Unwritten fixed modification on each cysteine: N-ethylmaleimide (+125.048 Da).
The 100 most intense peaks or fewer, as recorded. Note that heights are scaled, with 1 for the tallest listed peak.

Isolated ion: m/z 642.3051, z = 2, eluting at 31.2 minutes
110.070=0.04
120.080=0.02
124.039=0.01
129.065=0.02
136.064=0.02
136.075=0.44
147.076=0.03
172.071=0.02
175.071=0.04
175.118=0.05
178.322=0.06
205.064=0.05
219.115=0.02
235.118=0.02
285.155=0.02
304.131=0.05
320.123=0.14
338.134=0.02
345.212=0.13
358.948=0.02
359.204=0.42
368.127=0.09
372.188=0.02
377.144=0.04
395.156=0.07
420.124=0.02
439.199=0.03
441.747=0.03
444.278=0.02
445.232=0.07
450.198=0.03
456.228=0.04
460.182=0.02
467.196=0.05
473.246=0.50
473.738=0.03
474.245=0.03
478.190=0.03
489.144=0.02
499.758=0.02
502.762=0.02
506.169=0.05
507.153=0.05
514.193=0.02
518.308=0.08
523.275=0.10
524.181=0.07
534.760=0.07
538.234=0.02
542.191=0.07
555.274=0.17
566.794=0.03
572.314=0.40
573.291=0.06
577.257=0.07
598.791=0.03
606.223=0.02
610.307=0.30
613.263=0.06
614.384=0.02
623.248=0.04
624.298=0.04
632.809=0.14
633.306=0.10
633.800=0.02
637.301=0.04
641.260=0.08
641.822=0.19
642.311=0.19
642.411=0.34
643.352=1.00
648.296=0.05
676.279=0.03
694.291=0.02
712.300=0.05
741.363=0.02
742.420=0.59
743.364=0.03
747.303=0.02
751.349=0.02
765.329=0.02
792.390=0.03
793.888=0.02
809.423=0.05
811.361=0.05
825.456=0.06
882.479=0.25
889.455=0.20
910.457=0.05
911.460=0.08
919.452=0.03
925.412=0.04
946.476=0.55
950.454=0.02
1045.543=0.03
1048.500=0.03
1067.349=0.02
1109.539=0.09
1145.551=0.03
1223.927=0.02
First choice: SSYGM(+15.99)VAVNPSR
Certainty: 99%
Not ruled out: none
Modifications: oxidation on M5
Cleavages seen: 9 of 11
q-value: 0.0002
Stretches of unproven order: V6-A7, P10-S11
Ions assigned: 175.12 [y1+]; 359.20 [y3+]; 473.25 [y4+]; 572.31 [y5+]; 742.42 [y7+]; 889.46 [y8+]; 445.23 [y8++]; 946.48 [y9+]; 473.74 [y9++]; 1109.54 [y10+]; 555.27 [y10++]; 598.79 [y11++]; 175.07 [b2+]; 338.13 [b3+]; 395.16 [b4+]; 542.19 [b5+]; 712.30 [b7+]; 811.36 [b8+]; 925.41 [b9+]; 825.46 [y8-CH4SO+]; 882.48 [y9-CH4SO+]; 1045.54 [y10-CH4SO+]; 523.28 [y10-CH4SO++]; 566.79 [y11-CH4SO++]; 320.12 [b3-H2O+]; 377.14 [b4-H2O+]; 478.19 [b5-CH4SO+]; 524.18 [b5-H2O+]; 577.26 [b6-CH4SO+]; 623.25 [b6-H2O+]; 648.30 [b7-CH4SO+]; 694.29 [b7-H2O+]; 147.08 [a2+]; 514.19 [a5+]; 610.31 [p-CH4SO++]; 205.06 [int. GM(+15.99)]; 285.16 [int. AVN]; 304.13 [int. GM(+15.99)V]; 368.13 [int. YGM(+15.99)]; 467.20 [int. YGM(+15.99)V]; 136.08 [Imm-Y]

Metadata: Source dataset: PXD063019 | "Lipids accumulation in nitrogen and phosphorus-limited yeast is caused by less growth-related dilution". The study's record names Yarrowia lipolytica and Rhodotorula toruloides. Sample details: strain: IFO0880; material: cells; method: label-free data-dependent acquisition, Orbitrap Fusion Lumos. The proteins had been digested by trypsin. The fragments were produced by HCD.